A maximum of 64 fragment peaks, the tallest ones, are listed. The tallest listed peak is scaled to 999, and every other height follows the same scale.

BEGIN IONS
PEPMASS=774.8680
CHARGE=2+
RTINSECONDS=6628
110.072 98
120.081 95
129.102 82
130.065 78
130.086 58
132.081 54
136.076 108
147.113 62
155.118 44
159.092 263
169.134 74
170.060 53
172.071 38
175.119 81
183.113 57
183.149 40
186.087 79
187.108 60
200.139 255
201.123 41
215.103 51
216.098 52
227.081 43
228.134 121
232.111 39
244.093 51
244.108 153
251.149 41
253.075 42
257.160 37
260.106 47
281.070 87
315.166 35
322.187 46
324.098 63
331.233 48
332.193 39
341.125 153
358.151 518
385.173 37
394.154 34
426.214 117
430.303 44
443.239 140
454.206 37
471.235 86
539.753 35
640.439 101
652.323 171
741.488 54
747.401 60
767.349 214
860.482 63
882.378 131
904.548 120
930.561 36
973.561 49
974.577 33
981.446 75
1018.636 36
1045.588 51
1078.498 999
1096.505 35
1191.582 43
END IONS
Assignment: WGNLPVDDAMQFR
How sure: 99%
Other candidates: n/a
Formula: C69H101N19O20S
Theoretical neutral mass: 1547.7191 Da
Precursor mass error: +1.5 ppm
Share of listed intensity explained: 56%
Bond coverage: 9 of 12
Peak annotations: 175.119 -> y_1 | 322.187 -> y_2 | 652.323 -> y_5 | 767.349 -> y_6 | 882.378 -> y_7 | 981.446 -> y_8 | 1078.498 -> y_9 | 539.753 -> y_9^2+ | 1191.582 -> y_10 | 244.108 -> b_2 | 358.151 -> b_3 | 471.235 -> b_4 | 341.125 -> b_3-NH3 | 454.206 -> b_4-NH3 | 443.239 -> a_4 | 172.071 -> int(GN) | 187.108 -> int(VD-CO) | 215.103 -> int(VD) | 232.111 -> int(MQ-CO) | 260.106 -> int(MQ) | 120.081 -> immonium F | 159.092 -> immonium W
Likely also present: NLTNSLYTPIVALK, 2+, precursor 773.95. Ions: 147.113 -> y_1 | 228.134 -> b_2 | 331.233 -> y_3 | 430.303 -> y_4 | 640.439 -> y_6 | 741.488 -> y_7 | 904.548 -> y_8

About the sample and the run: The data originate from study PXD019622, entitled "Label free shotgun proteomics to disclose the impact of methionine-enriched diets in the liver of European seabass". The biological source of the sample is Dicentrarchus labrax. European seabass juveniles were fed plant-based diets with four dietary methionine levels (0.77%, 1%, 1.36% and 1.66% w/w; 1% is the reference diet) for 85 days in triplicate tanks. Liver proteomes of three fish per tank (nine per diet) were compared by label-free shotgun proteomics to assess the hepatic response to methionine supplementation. Enzyme: trypsin. The data come from Q Exactive.